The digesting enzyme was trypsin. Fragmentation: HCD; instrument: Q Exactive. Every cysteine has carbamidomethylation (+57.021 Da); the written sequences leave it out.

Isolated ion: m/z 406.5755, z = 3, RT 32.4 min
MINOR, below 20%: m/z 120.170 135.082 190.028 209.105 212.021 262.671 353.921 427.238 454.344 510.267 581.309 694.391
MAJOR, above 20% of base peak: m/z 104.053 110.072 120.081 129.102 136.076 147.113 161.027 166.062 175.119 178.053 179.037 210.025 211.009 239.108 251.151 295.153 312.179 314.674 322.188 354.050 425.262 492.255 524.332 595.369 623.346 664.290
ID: IHASTLAVLHR
Confidence in the match: 0.99
Calculated monoisotopic mass: 1216.7040 Da; Cleavages seen: 8 of 10; Precursor neutral mass: 1216.705 Da; Order not shown by the fragments: I1-H2, S4-T5
Assignments:
m/z 110.072: H immonium
m/z 175.119: y1+
m/z 209.105: internal-HA
m/z 251.151: b2+
m/z 262.671: y4++
m/z 295.153: y2-NH3+
m/z 312.179: y2+
m/z 322.188: b3+
m/z 425.262: y3+
m/z 492.255: b5-H2O+
m/z 510.267: b5+
m/z 524.332: y4+
m/z 595.369: y5+
m/z 623.346: b6+
m/z 694.391: b7+